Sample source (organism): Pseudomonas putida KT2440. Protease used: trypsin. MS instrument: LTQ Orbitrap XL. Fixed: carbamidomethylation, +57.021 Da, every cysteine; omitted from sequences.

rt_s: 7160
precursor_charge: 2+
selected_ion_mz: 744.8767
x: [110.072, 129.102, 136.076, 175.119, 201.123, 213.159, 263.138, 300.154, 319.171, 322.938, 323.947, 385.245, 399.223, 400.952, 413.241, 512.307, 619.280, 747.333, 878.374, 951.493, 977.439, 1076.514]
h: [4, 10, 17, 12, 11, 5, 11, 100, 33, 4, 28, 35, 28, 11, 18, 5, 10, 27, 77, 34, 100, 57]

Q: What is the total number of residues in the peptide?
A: Number of residues: 14.

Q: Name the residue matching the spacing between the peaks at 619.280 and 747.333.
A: Observed difference: 128.053. Matching residue: glutamine (Q). Residue mass: 128.059.

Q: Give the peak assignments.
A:
m/z 175.119: y1+
m/z 319.171: y3+
m/z 619.280: y6+
m/z 747.333: y7+
m/z 878.374: y8+
m/z 977.439: y9+
m/z 1076.514: y10+
m/z 300.154: b3+
m/z 413.241: b4+
m/z 512.307: b5+
m/z 385.245: a4+
m/z 213.159: internal-IV
m/z 399.223: internal-ADIV

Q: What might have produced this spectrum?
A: LADIVVMQNADGSR
Match confidence: 99%